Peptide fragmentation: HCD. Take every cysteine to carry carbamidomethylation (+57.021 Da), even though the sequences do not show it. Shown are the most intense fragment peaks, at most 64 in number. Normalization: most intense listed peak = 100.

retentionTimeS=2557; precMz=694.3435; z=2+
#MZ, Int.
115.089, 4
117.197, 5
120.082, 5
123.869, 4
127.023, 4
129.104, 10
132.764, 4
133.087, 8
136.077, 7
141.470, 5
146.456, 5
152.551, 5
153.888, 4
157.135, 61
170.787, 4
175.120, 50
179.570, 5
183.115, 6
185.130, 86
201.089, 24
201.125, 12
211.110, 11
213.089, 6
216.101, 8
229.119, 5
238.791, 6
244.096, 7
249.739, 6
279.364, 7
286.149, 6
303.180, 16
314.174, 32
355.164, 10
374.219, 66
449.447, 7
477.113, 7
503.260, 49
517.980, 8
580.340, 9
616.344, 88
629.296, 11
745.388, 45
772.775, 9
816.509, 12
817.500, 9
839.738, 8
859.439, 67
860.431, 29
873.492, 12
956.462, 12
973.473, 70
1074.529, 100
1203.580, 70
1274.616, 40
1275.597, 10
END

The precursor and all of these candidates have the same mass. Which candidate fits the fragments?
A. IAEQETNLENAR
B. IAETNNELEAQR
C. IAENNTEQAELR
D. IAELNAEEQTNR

Option: B; peptide: IAETNNELEAQR. Count of matched b and y ions: 6 for A, 13 for B, 8 for C and 6 for D.

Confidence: high, 90%
Fragment assignments:
ion	m/z
a2+	157.135
y1+	175.120
b2+	185.130
internal-AE	201.089
internal-TN	216.101
internal-NE	244.096
y2-NH3+	286.149
y2+	303.180
b3+	314.174
y3+	374.219
y4+	503.260
y5+	616.344
y11-NH3++	629.296
y6+	745.388
y7+	859.439
y8-NH3+	956.462
y8+	973.473
y9+	1074.529
y10+	1203.580
y11+	1274.616